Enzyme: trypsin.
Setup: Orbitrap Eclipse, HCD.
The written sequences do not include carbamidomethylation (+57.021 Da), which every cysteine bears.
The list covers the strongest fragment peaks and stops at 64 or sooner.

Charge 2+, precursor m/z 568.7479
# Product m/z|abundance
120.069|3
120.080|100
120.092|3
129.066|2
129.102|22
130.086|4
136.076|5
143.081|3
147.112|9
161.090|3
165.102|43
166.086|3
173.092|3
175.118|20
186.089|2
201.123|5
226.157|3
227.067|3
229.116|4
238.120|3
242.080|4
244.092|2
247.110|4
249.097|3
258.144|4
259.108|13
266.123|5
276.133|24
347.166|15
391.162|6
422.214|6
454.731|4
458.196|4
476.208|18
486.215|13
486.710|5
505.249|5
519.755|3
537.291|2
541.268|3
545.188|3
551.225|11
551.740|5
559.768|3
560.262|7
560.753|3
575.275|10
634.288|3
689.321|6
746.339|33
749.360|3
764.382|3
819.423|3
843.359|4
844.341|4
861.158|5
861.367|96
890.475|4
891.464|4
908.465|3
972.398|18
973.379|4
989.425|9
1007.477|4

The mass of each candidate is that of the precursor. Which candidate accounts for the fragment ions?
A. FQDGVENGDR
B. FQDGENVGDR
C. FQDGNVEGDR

Answer: C, FQDGNVEGDR. Matched ions (b and y): 8 for A, 8 for B and 10 for C.

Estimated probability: 0.99
Ion assignments: imm F 120.080; y8 861.367; y7 746.339; b2 276.133; y1 175.118; y4 476.208; y9-NH3 972.398; y3 347.166; b2-NH3 259.108; y9-H2O++ 486.215; y5 575.275; y9 989.425; y6 689.321; b3 391.162; internal-VE-CO 201.123; y8-NH3 844.341; internal-VE 229.116; y4-H2O 458.196; y8-H2O 843.359; internal-QD 244.092